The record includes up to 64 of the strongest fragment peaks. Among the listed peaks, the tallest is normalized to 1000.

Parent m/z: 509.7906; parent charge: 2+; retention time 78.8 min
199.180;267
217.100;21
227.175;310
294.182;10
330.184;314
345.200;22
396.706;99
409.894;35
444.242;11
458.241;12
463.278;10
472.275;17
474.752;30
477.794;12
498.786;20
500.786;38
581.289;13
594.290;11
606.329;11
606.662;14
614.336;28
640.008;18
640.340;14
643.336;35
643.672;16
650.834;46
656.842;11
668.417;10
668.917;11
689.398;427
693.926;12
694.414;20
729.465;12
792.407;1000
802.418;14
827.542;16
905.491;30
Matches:
1. ILCPALNFK (confidence 0.98)
Error: -1.4 ppm | Backbone bonds with an ion: 4 of 8 | Residues the ladder does not order: P4-N7, F8-K9
Annotated peaks:
199.180;267 "a2"
217.100;21 "int(LC)"
227.175;310 "b2"
294.182;10 "y2"
330.184;314 "b3"
345.200;22 "y6(2+)"
396.706;99 "y7(2+)"
409.894;35 "?"
444.242;11 "?"
458.241;12 "?"
463.278;10 "?"
472.275;17 "?"
474.752;30 "?"
477.794;12 "?"
498.786;20 "?"
500.786;38 "prec-18(2+)"
581.289;13 "?"
594.290;11 "?"
606.329;11 "?"
606.662;14 "?"
614.336;28 "?"
640.008;18 "?"
640.340;14 "?"
643.336;35 "?"
643.672;16 "?"
650.834;46 "?"
656.842;11 "?"
668.417;10 "?"
668.917;11 "?"
689.398;427 "y6"
693.926;12 "?"
694.414;20 "?"
729.465;12 "?"
792.407;1000 "y7"
802.418;14 "?"
827.542;16 "?"
905.491;30 "y8"

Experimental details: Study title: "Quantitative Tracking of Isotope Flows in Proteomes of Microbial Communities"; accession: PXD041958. Conditions of this sample: organism: acid mine drainage microbial community; material: biofilm; time: time point 0; setting: laboratory bioreactor, 40 °C, aerobic. Digest: trypsin. Fragmentation: CID; instrument: LTQ Orbitrap Velos.